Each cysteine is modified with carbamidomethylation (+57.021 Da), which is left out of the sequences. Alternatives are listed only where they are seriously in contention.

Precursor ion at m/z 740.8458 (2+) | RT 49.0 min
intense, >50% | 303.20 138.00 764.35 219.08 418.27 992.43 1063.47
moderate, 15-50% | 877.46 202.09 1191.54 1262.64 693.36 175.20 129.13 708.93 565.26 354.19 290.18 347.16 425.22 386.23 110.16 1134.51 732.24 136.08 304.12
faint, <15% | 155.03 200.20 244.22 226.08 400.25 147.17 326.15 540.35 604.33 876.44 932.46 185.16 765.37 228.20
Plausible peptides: {"AM[Oxidation]AGAADIAQFN[Deamidated]GAR": 0.95}
Molecular formula: C61H97N19O22S
Precursor error: -0.4 ppm
Cleavages seen: 10 of 14
Observed mass: 1479.677 Da
Residues the ladder does not order: A1-M2, F11-N12, G13-A14
Peak identities:
303.20 → y(3)
764.35 → y(7)
219.08 → b(2)
418.27 → y(4) or b(5)
992.43 → y(9)
1063.47 → y(10) or b(11)
877.46 → y(8)
1191.54 → y(12)
1262.64 → y(13)
693.36 → y(6)
175.20 → y(1)
565.26 → y(5)
290.18 → b(3)
347.16 → b(4)
1134.51 → y(11)
400.25 → y(4)-H2O or b(5)-H2O
604.33 → b(7)
765.37 → y(7) 13C
228.20 → y(2)-H2O

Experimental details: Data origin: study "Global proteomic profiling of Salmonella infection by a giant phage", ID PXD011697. The analysed material came from Salmonella phage SPN3US. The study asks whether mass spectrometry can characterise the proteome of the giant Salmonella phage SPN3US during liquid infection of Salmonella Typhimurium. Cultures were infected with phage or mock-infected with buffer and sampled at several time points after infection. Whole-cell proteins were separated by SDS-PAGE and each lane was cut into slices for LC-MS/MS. Experimental condition: material: cells; medium: M9CA medium with glucose. Protease: trypsin. Spectra were acquired on Orbitrap Fusion Lumos. Expect fragment mass errors of up to 0.5 m/z.